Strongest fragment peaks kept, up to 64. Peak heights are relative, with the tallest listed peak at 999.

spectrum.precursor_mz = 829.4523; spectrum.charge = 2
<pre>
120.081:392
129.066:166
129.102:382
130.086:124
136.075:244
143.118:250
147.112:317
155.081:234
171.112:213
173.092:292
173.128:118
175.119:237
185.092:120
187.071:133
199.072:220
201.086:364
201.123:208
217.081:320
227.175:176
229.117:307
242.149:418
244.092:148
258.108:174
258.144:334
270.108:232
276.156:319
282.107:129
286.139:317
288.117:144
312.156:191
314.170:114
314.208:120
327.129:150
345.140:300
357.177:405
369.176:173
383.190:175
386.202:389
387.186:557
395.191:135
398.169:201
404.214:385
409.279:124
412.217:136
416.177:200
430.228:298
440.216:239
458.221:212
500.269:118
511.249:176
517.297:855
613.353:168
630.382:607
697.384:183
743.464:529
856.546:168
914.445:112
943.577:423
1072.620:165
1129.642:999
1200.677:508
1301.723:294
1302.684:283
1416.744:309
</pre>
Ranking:
1) AGIDTAGESILLLQEK (prob. 99%)
Modifications: none
Chemical formula: C72H124N18O26
Calculated monoisotopic mass: 1656.8934 Da
Bond coverage: 14 of 15
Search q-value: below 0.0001
Taxon: Mus musculus
Order not shown by the fragments: A1-G2
Peak identities: y1 +K at 147.112, y2 +E at 276.156, y3 +Q at 404.214, y4 +L at 517.297, y5 +L at 630.382, y6 +L at 743.464, y7 +I at 856.546, y8 +S at 943.577, y9 +E at 1072.620, y10 +G at 1129.642, y11 +A at 1200.677, y12 +T at 1301.723, y13 +D at 1416.744, b2 +AG at 129.066, b3 +I at 242.149, b4 +D at 357.177, b5 +T at 458.221, y1-H2O at 129.102, y1-NH3 at 130.086, y2-H2O at 258.144, y3-H2O at 386.202, y3-NH3 at 387.186, y4-NH3 at 500.269, y5-NH3 at 613.353, b5-H2O at 440.216, b6-H2O at 511.249, a5 at 430.228, int(GI-CO) at 143.118, int(TA-H2O) at 155.081, int(GI) at 171.112, int(TA) at 173.092, int(SI-CO) at 173.128, int(GE) at 187.071, int(DT-H2O) at 199.072, int(SI) at 201.123, int(DT) at 217.081, int(IL) at 227.175, int(ID) at 229.117, int(QE) at 258.108, int(DTA-H2O) at 270.108, int(GID) at 286.139, int(DTA) at 288.117, int(SIL) at 314.208, int(DTAG) at 345.140

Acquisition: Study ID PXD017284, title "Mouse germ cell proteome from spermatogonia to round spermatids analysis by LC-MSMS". Sample species: Mus musculus. Conditions of this sample: material: male germ cells; time: round spermatids; fraction: fraction 1. Cleaved with trypsin. MS instrument: Q Exactive HF | fragmentation: HCD.